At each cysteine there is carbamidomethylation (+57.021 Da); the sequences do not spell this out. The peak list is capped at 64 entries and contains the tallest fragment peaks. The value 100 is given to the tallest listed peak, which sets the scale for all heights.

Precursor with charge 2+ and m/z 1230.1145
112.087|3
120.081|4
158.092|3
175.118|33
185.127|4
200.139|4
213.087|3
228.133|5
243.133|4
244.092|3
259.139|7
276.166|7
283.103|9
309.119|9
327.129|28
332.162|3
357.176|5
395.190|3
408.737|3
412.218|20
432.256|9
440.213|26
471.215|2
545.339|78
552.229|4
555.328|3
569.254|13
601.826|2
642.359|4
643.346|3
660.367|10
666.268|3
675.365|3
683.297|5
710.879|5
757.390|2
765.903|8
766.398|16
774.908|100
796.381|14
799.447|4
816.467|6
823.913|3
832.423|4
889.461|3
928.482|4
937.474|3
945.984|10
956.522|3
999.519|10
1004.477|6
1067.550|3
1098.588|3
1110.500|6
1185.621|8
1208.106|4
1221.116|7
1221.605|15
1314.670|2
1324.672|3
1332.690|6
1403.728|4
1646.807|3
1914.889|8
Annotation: {"175.118": "y1 +R", "276.166": "y2 +T", "432.256": "y4 +GV", "545.339": "y5 +L", "660.367": "y6 +D", "816.467": "y7 +R", "601.826": "y11^2", "675.365": "y12^2 +F", "710.879": "y13^2 +A", "774.908": "y14^2 +Q", "832.423": "y15^2 +D", "945.984": "y17^2 +NL", "213.087": "b2 +[-17.0265]-QT", "327.129": "b3 +N", "440.213": "b4 +L", "569.254": "b5 +E", "683.297": "b6 +N", "796.381": "b7 +L", "1110.500": "b10 +DQA", "1914.889": "b17", "158.092": "y1-17", "259.139": "y2-17", "642.359": "y6-18", "643.346": "y6-17", "799.447": "y7-17", "928.482": "y8-17", "999.519": "y9-17", "1098.588": "y10-17", "1185.621": "y11-17", "1332.690": "y12-17", "1403.728": "y13-17", "765.903": "y14-18^2", "766.398": "y14-17^2", "1646.807": "y15-17", "823.913": "y15-17^2", "937.474": "y17-17^2", "309.119": "b3-18", "552.229": "b5-17", "666.268": "b6-17", "412.218": "a4", "1221.605": "prec-17^2", "200.139": "int NL-28", "228.133": "int NL", "243.133": "int LE", "244.092": "int EN", "357.176": "int NLE", "471.215": "int NLEN", "112.087": "Imm-R-17", "120.081": "Imm-F"}
Candidate peptides:
#1 [-17.0265]-QTNLENLDQAFSVAERDLGVTR - 99%
Intensity explained: 90%; From protein: Plectin (PLEC, Q15149); Residues: 350-371; Precursor neutral mass: 2458.214 Da

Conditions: The specimen is from Homo sapiens. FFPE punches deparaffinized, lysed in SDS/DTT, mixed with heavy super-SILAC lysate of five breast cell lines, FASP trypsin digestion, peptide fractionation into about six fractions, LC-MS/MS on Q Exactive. Recorded for this sample: material: breast tumour tissue (FFPE) spiked with super-SILAC mix. Digestion protease: trypsin. The spectra were recorded with HCD fragmentation.